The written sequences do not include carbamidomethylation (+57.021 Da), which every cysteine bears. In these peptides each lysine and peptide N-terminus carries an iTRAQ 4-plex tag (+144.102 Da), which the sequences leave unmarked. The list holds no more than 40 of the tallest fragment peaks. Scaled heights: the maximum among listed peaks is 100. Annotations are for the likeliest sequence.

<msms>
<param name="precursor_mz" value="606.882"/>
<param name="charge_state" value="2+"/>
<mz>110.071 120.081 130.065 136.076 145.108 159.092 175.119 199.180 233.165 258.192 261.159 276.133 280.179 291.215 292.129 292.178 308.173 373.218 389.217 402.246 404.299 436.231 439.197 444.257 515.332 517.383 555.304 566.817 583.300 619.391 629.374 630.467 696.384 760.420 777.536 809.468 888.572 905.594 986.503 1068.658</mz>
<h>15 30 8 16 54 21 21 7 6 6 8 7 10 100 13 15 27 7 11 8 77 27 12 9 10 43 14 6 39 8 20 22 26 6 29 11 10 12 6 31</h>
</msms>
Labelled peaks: y(1) +K 291.215, y(2) +L 404.299, y(3) +L 517.383, y(4) +L 630.467, y(5) +F 777.536, y(6) +Q 905.594, b(1) +Y 308.173, b(2) +Q 436.231, b(3) +F 583.300, b(4) +L 696.384, b(5) +L 809.468, y(6)-NH3 888.572, a(1) 280.179, a(3) 555.304, int(FL-CO) 233.165, int(FL) 261.159, int(QF) 276.133, int(QFL) 389.217, imm. F 120.081, imm. Y 136.076, intact tag 145.108
Peptide: YQFLLLK
Estimated confidence: almost certain
Close rivals: none close
Modified residues: only the fixed ones
Calculated monoisotopic mass: 1211.7522 Da
Share of listed intensity explained: 72%
Protein: Serine protease 46 (Prss46, Q5M8S2)
Protein positions: 201-207
Measured neutral mass: 1211.749 Da
Order not shown by the fragments: none

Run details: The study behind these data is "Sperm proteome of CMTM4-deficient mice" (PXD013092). The sample was obtained from Mus musculus. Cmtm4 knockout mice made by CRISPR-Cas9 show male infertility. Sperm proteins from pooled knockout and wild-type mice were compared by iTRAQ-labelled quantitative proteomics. Sample conditions: material: sperm; itraq mix: Cmtm4 knockout and wild type. The digestion used trypsin. Tandem mass spectra were obtained on Q Exactive.